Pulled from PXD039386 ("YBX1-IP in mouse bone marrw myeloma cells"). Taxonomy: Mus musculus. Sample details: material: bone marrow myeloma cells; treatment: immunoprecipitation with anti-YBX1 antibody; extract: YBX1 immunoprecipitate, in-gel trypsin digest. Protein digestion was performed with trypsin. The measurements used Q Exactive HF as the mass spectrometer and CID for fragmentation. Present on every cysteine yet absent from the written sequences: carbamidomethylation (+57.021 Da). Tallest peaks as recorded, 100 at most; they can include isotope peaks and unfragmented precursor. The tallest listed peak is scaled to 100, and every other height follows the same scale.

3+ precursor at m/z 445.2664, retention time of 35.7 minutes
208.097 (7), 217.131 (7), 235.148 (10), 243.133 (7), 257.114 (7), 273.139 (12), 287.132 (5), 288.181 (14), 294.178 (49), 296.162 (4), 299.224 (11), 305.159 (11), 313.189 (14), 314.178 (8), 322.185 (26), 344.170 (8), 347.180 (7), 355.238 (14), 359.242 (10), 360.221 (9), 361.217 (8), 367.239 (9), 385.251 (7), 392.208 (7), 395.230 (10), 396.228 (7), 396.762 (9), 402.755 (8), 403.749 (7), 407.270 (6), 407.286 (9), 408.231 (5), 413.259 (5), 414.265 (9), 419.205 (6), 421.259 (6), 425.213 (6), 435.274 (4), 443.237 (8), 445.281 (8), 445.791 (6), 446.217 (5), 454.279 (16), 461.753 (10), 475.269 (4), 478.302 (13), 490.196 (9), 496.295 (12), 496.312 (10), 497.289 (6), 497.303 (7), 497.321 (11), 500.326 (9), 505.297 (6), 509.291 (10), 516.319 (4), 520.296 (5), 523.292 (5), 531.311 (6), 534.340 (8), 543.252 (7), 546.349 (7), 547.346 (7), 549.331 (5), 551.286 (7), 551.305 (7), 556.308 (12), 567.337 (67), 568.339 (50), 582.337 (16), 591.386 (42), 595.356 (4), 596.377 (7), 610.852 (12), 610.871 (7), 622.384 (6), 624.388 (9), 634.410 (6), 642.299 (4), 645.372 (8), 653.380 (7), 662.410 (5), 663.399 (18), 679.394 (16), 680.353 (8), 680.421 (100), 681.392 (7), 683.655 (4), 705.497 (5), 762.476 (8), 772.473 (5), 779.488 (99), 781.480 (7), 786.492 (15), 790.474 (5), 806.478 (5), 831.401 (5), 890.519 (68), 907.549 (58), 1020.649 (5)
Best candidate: LEALQVLAHLAR [0.99]
Mods: none | Share of listed intensity explained: 44% | Bonds covered: 9 of 11 | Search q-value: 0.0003 | Species: Mus musculus | Residues the ladder does not order: L10-R12
Matched peaks: 243.13 (b2) | 296.16 (b3-H2O) | 313.19 (int. ALQ) | 359.24 (y3) | 421.26 (int. VLAH) | 435.27 (int. LAHL) | 454.28 (y8++) | 496.30 (y4) | 497.30 (y4 isotope) | 546.35 (y10++) | 567.34 (y5) | 568.34 (y5 isotope) | 610.85 (y11++) | 663.40 (y6-NH3) | 680.42 (y6) | 762.48 (y7-NH3) | 779.49 (y7) | 890.52 (y8-NH3) | 907.55 (y8) | 1020.65 (y9)